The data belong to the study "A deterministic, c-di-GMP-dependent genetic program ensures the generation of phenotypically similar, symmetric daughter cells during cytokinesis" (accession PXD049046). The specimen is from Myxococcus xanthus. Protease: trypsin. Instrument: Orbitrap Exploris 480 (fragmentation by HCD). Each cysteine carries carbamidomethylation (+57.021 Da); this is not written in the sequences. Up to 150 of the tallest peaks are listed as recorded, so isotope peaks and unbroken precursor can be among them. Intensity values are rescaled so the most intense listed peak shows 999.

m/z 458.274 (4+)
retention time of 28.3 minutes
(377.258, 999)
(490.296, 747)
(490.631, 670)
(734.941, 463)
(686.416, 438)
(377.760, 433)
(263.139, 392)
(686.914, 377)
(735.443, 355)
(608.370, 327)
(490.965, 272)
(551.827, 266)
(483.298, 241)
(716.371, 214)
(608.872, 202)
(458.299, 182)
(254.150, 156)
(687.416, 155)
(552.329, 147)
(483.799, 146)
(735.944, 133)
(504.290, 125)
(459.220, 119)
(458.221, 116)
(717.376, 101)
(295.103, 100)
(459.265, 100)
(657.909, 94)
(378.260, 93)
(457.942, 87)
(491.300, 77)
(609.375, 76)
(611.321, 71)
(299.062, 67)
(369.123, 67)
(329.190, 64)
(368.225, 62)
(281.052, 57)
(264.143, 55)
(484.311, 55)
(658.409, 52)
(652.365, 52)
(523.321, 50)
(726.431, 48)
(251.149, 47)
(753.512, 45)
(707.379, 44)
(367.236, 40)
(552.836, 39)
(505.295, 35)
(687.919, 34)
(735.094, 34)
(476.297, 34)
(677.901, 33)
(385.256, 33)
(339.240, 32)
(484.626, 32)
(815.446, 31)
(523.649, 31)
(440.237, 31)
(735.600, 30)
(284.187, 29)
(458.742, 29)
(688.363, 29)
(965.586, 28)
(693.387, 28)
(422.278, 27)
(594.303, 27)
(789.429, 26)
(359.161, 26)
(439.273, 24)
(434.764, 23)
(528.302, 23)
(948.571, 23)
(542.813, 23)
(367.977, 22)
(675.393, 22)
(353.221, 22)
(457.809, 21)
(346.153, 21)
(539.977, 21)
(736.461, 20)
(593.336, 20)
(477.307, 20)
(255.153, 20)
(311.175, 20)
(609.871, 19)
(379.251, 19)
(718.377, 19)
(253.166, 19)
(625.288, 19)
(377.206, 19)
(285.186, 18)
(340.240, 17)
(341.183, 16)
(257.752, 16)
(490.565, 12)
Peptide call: VYVPGVLHPDLRVPLR - high, 99%
Formula: C86H140N24O20 | Monoisotopic mass: 1829.0676 Da | Intensity explained: 77% | Backbone bonds with an ion: 9 of 15 | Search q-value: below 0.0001 | Protein's organism: Myxococcus xanthus
Assignments: 385.256 [y3], 753.512 [y6], 377.258 [y6++], 965.586 [y8], 483.298 [y8++], 551.827 [y9++], 368.225 [y9+++], 608.370 [y10++], 657.909 [y11++], 686.416 [y12++], 734.941 [y13++], 490.296 [y13+++], 523.321 [y14+++], 263.139 [b2], 948.571 [y8-NH3], 677.901 [y12-NH3++], 726.431 [y13-NH3++], 251.149 [LH internal], 254.150 [VPG internal], 353.221 [VPGV internal], 367.236 [PGVL internal], 504.290 [PGVLH internal], 255.153 [VPG internal M+1], 264.143 [b2 M+1], 377.760 [y6++ M+1], 378.260 [y6++ M+2], 483.799 [y8++ M+1], 490.631 [y13+++ M+1], 490.965 [y13+++ M+2], 491.300 [y13+++ M+3], 505.295 [PGVLH internal M+1], 552.329 [y9++ M+1], 552.836 [y9++ M+2], 608.872 [y10++ M+1], 609.375 [y10++ M+2], 609.871 [y10++ M+3], 658.409 [y11++ M+1], 686.914 [y12++ M+1], 687.416 [y12++ M+2], 687.919 [y12++ M+3], 735.443 [y13++ M+1], 735.944 [y13++ M+2]